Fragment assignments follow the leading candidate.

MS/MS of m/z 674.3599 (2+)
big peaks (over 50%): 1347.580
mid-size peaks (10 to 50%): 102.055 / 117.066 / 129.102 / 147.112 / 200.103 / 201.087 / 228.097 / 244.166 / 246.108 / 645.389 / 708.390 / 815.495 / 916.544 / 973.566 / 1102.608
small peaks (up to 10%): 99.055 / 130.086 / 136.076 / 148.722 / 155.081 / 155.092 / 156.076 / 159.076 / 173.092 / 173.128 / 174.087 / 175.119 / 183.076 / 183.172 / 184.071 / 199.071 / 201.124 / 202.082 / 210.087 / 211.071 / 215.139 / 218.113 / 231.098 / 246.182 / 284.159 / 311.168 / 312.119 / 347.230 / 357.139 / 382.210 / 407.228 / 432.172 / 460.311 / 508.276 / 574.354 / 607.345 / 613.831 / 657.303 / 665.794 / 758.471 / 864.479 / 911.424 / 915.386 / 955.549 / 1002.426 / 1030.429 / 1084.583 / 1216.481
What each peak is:
y1 +K: 147.112
y2 +V: 246.182
y3 +T: 347.230
y4 +L: 460.311
y5 +N: 574.354
y6 +A: 645.389
y7 +I: 758.471
y8 +G: 815.495
y9 +T: 916.544
y10 +G: 973.566
y11 +E: 1102.608
b2 +(+57.02)-ST: 246.108
b4 +EG: 432.172
y1-H2O: 129.102
y1-NH3: 130.086
y10-H2O: 955.549
b2-H2O: 228.097
b3-H2O: 357.139
a1: 117.066
a2: 218.113
internal-GT: 159.076
internal-TV-CO: 173.128
internal-TV: 201.124
internal-LT: 215.139
internal-TE: 231.098
imm(E): 102.055
Peptide call: (+57.02)-STEGTGIANLTVK
Match confidence: 60%
Not ruled out: none close
Neutral mass: 1346.705 Da

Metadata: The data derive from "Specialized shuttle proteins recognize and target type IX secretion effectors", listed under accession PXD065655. Species of origin: Flavobacterium johnsoniae. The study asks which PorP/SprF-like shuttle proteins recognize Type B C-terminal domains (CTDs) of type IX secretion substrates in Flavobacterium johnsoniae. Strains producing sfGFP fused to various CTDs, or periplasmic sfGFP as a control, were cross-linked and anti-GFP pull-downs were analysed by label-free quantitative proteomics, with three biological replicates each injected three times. Recorded for this sample: strain: CJ1827 (streptomycin-resistant derivative of ATCC 17061); material: cell lysate; medium: Casitone Yeast Extract (CYE); extract: anti-GFP co-immunoprecipitation after DSSO cross-linking. Protein cleavage by trypsin. The instrument was Q Exactive Plus. Fragments with a clear isotope pattern were recalculated as singly charged ions.